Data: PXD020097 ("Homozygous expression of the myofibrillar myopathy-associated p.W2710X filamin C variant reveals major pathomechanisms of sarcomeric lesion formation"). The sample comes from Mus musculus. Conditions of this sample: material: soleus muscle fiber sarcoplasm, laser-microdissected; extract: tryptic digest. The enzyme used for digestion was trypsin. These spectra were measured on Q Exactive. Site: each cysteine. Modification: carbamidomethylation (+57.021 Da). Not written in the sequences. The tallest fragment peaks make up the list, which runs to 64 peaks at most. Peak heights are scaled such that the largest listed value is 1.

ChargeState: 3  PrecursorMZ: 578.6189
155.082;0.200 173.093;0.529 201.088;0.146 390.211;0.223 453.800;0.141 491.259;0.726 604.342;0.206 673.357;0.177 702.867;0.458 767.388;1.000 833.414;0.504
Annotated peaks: 173.093 = a2 | 201.088 = b2 | 390.211 = y3 | 491.259 = y4 | 604.342 = y5 | 702.867 = y12²⁺ | 767.388 = y13²⁺ | 833.414 = y7
Proposed sequence: AEETQRSVNDLTSQR
Match confidence: highly likely, 90%
Modifications: none; Chemical formula: C68H116N24O29; Precursor mass error: +0.5 ppm; Share of listed intensity explained: 88%; Source protein: Myosin-7 (Myh7, Q91Z83); Location: 1263-1277; Protein's organism: Mus musculus; Neutral mass: 1732.835 Da; Order not shown by the fragments: A1-E2, T4-V8, N9-D10, S13-R15